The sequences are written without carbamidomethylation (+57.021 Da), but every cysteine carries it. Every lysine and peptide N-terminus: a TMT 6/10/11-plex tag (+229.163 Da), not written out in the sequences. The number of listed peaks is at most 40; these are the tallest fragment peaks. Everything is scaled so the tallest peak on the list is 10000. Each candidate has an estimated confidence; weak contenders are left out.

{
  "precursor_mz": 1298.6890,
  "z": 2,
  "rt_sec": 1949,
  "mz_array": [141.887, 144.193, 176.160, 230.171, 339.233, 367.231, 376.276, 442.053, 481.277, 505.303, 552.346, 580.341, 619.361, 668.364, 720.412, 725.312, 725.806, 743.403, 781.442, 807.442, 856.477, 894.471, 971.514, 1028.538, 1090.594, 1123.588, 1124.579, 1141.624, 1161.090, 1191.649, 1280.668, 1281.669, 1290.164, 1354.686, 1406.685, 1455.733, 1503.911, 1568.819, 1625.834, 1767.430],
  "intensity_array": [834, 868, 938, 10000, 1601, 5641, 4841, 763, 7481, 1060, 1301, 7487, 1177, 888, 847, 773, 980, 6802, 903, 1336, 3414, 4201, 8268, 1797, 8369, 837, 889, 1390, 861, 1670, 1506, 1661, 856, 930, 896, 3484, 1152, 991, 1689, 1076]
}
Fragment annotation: tag ion = 230.171 | a1 = 339.233 | b1 = 367.231 | y1 = 376.276 | b2 = 481.277 | a3 = 552.346 | b3 = 580.341 | y3 = 619.361 | y4 = 720.412 | b4 = 743.403 | y5 = 807.442 | b5 = 856.477 | y6 = 894.471 | b6 = 971.514 | b7 = 1028.538 | y8 = 1090.594 | b8-H2O = 1123.588 | b8-NH3 = 1124.579 | b8 = 1141.624 | y9 = 1191.649 | p-NH3 2+ = 1290.164 | y10 = 1354.686 | y11 = 1455.733 | y12 = 1568.819 | y13 = 1625.834
Possible identities:
  HNVYIN(+0.98)GITYTPVSSTNEK, almost certain, 99%
Theoretical neutral mass: 2595.3586 Da | Precursor error: +1.9 ppm | Matched intensity: 85% | Bond coverage: 16 of 18 | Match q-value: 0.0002 | Source protein: Alpha-2-macroglobulin (A2M, P01023)

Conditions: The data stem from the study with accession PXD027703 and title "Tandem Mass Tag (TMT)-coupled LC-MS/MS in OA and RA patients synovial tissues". The analysed material came from Homo sapiens. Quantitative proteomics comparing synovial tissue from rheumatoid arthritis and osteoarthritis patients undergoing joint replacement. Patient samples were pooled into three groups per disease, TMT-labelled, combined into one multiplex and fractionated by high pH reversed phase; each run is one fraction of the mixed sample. Sample details: run type: fraction series; material: synovial tissue; mixed groups: rheumatoid arthritis pools and osteoarthritis pools; extract: high pH reversed-phase peptide fraction. Proteins were subjected to digestion with trypsin. How were the spectra acquired? On Q Exactive, using HCD.